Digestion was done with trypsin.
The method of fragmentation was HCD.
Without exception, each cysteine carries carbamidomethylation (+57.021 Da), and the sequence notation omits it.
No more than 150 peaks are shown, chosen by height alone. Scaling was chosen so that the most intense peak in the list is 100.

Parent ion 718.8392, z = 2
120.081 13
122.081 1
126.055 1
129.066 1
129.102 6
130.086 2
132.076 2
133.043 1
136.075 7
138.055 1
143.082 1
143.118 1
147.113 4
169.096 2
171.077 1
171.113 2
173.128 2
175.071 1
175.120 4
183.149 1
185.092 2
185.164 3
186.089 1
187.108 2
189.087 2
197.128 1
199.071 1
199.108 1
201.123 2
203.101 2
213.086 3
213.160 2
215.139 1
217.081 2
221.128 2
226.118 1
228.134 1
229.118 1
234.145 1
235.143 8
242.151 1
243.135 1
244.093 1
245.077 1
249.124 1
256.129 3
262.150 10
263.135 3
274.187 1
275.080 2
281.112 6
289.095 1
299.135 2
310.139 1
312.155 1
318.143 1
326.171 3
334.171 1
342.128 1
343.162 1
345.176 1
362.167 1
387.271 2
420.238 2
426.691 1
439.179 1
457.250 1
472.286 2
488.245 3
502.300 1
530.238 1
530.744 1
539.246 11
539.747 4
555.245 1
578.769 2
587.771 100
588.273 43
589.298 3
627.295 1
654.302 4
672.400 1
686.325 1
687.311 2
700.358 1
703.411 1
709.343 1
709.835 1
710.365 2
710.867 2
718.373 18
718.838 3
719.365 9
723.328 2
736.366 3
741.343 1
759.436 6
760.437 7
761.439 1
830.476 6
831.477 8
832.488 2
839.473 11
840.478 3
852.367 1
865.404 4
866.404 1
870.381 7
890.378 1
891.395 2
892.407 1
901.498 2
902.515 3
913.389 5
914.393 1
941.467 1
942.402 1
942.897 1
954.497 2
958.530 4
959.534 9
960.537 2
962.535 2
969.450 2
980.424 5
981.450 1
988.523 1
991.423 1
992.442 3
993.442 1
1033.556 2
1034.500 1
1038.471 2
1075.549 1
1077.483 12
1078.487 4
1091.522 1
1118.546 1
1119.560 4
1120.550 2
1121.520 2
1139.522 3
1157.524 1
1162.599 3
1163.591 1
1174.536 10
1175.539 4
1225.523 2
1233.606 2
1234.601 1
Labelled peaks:
m/z 587.77: y10++
m/z 588.27: y10++ iso1
m/z 120.08: immonium F
m/z 1077.48: y9+
m/z 539.25: y9++
m/z 1174.54: y10+
m/z 262.15: y2+
m/z 235.14: a2+
m/z 136.08: immonium Y
m/z 980.42: y8+
m/z 175.12: y1+
m/z 865.40: y7+
m/z 1078.49: y9+ iso1
m/z 1175.54: y10+ iso1
m/z 539.75: y9++ iso1
m/z 718.84: precursor++
m/z 488.25: y4+
m/z 736.37: y6+
m/z 589.30: y5+
m/z 213.09: internal PD
m/z 263.14: b2+
m/z 185.09: internal PD-CO
m/z 221.13: internal FT-CO
m/z 171.11: internal TP-CO
m/z 189.09: internal ES-CO
m/z 578.77: y10-H2O++
m/z 217.08: internal ES
m/z 245.08: internal DE
m/z 197.13: internal VP
m/z 249.12: internal FT
m/z 866.40: y7+ iso1
m/z 709.84: precursor-H2O++
m/z 530.24: y9-H2O++
m/z 439.18: internal PPDE
m/z 310.14: internal PPD
m/z 199.07: internal ES-H2O
m/z 199.11: internal TP
m/z 530.74: y9-H2O++ iso1
m/z 342.13: internal PDE
Peptide call: YVPPDEFTPESR
Estimated confidence: 99%
Modified residues: none | Cleavages seen: 9 of 11 | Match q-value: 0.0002 | Order taken from the database: Y1-V2, P9-E10
Further peaks fit a co-eluting peptide: TTNCGAAGSIDIVR [z=2] - b2+ 203.10, y2+ 274.19, y3+ 387.27, y4+ 502.30, y7+ 759.44, y8+ 830.48, y10+ 958.53